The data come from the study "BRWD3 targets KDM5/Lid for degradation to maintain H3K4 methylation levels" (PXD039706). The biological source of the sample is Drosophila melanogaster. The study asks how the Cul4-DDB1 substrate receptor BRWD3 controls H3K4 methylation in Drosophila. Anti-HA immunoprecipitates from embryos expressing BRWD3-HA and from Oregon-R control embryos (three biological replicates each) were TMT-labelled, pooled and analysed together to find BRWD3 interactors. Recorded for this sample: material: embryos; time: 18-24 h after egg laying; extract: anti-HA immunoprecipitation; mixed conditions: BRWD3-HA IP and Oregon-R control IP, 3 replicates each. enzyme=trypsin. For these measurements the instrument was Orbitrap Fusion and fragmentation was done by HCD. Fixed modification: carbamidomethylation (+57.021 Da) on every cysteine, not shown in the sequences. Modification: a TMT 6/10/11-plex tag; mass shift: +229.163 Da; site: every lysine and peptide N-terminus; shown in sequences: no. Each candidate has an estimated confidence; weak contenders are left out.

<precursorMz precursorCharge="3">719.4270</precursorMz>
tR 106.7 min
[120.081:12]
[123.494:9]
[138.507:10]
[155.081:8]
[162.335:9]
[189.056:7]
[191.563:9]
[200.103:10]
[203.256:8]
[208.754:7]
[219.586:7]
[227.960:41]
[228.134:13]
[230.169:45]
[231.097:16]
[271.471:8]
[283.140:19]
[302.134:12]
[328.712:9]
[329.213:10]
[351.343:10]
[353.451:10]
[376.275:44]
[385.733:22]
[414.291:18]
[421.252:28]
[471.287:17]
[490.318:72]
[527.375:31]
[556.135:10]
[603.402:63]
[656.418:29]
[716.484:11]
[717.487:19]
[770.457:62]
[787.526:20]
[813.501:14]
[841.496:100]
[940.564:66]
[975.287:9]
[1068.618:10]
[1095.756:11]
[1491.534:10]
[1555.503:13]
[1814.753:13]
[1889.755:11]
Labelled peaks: 841.496: b6; 490.318: y2; 940.564: b7; 603.402: y3; 770.457: b5; 230.169: whole tag; 376.275: y1; 527.375: b3; 656.418: b4; 787.526: y5; 414.291: b2; 231.097: internal TE; 813.501: a6; 228.134: internal VQ; 302.134: internal ATE; 716.484: y4; 200.103: internal QA; 1068.618: b8
Shortlist:
1) LAIENAVQATEALLNK | firm
Mods: only the fixed ones
Mass error: -1.2 ppm
Explained intensity: 64%
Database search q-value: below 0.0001
From protein: Muscle-specific protein 300 kDa (Msp300, M9MRD1)
Residues: 5173-5188